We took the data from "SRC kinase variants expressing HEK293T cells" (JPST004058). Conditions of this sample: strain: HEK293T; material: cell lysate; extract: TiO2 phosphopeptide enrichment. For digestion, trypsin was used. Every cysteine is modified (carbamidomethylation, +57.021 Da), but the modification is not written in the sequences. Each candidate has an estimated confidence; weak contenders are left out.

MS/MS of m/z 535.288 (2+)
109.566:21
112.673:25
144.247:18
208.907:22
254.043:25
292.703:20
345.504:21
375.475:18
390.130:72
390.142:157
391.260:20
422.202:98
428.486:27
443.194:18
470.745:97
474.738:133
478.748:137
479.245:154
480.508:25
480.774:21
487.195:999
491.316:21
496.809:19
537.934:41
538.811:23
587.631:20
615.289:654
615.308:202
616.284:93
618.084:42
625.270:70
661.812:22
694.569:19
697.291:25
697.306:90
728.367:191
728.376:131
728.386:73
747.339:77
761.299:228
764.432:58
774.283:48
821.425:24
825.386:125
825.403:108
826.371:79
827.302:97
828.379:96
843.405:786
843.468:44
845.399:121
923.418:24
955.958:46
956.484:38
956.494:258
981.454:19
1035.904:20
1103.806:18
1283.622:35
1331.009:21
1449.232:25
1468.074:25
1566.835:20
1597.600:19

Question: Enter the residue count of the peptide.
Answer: A total of 8 residues.

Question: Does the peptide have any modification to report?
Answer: Yes, it has phosphorylation on Y7.

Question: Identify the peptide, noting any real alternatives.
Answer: LLDLKPY(ph)K
ID confidence: very strong

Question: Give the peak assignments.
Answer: y2 at 390.142 | y6^2+ at 422.202 | y7^2+ at 478.748 | y7^2+ isotope at 479.245 | y3 at 487.195 | y4 at 615.289 | y5 at 728.376 | y6-H2O at 825.386 | y6-NH3 at 826.371 | y6 at 843.405 | y7 at 956.484

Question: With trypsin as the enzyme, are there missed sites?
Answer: No missed cleavages.

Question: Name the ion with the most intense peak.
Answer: The peak at m/z 487.195 belongs to y3, i.e. the last 3 residues (PYK), charge 1+.